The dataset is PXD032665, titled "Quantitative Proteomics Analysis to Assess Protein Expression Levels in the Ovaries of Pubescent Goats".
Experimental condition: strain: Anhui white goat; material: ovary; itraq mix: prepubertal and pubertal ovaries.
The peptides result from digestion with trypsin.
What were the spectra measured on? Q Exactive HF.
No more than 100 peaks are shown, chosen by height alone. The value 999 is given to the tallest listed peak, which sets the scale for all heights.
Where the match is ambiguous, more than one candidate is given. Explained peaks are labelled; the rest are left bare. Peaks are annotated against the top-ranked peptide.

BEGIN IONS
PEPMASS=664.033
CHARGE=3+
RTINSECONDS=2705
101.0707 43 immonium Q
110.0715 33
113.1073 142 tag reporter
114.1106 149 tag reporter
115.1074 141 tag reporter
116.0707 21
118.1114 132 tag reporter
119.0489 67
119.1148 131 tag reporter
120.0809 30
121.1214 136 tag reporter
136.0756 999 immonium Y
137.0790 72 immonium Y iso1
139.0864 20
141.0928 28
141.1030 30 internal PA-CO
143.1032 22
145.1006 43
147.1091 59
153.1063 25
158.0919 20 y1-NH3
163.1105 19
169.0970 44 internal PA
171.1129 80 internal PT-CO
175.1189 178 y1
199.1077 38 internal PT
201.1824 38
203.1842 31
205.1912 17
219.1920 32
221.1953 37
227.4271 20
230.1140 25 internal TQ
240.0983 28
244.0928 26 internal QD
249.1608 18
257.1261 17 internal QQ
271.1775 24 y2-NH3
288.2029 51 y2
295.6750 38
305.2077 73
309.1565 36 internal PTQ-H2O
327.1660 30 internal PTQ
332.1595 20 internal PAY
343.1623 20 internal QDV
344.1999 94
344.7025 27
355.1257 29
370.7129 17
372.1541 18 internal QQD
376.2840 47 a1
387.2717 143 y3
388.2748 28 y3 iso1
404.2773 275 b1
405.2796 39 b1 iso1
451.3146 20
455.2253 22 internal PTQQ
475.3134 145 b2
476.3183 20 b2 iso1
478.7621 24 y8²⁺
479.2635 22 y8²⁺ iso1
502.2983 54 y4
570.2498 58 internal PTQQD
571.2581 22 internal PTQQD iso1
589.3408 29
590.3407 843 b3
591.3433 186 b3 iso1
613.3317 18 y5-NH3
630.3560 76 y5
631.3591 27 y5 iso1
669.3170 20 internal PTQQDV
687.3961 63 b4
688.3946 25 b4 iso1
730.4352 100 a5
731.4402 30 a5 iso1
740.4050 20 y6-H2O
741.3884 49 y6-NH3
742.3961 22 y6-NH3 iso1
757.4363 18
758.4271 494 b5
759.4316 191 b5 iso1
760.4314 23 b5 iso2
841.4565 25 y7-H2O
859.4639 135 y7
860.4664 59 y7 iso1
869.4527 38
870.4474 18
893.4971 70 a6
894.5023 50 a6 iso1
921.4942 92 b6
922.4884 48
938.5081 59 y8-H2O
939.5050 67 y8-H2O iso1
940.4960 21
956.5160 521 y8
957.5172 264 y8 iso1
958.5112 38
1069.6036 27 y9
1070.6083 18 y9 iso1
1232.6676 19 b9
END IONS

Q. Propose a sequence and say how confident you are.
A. [iTRAQ8plex]-VADPAYLPTQQDVLR (confidence 99%)

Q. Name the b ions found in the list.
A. b1, b2, b3, b4, b5, b6 and b9.